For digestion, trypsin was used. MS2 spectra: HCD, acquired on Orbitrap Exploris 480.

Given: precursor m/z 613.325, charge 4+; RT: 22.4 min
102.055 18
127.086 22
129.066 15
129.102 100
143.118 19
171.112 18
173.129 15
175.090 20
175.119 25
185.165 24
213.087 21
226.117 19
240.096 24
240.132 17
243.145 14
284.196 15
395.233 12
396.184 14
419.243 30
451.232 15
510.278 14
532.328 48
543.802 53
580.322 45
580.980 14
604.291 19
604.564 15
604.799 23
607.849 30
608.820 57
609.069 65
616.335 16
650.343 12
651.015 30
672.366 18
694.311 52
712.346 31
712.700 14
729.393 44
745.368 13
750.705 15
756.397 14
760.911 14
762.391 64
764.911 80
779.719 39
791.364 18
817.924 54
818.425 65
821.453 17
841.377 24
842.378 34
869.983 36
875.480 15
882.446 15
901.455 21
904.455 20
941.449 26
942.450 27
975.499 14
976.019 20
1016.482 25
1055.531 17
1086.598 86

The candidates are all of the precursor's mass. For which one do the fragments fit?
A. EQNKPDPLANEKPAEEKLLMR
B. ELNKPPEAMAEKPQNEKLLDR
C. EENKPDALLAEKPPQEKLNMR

Answer: A (EQNKPDPLANEKPAEEKLLMR). The b and y ions that match come to 16 for A, 1 for B and 1 for C.

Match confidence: high, 99%
What each peak is: 102.055 = a1 | 175.119 = y1 | 213.087 = int PD | 240.096 = b2-H2O | 243.145 = int NK | 395.233 = y6++ | 396.184 = b7-H2O++ | 419.243 = y3 | 510.278 = y13+++ | 532.328 = y4 | 543.802 = y9++ | 580.322 = y15+++ | 607.849 = y10++ | 608.820 = p-H2O++++ | 609.069 = p-NH3++++ | 651.015 = y17+++ | 672.366 = y11++ | 694.311 = b6-H2O | 729.393 = y12++ | 756.397 = y13-NH3++ | 764.911 = y13++ | 791.364 = b7-H2O | 821.453 = y14++ | 869.983 = y15++ | 904.455 = b8-H2O | 976.019 = y17++ | 1086.598 = y9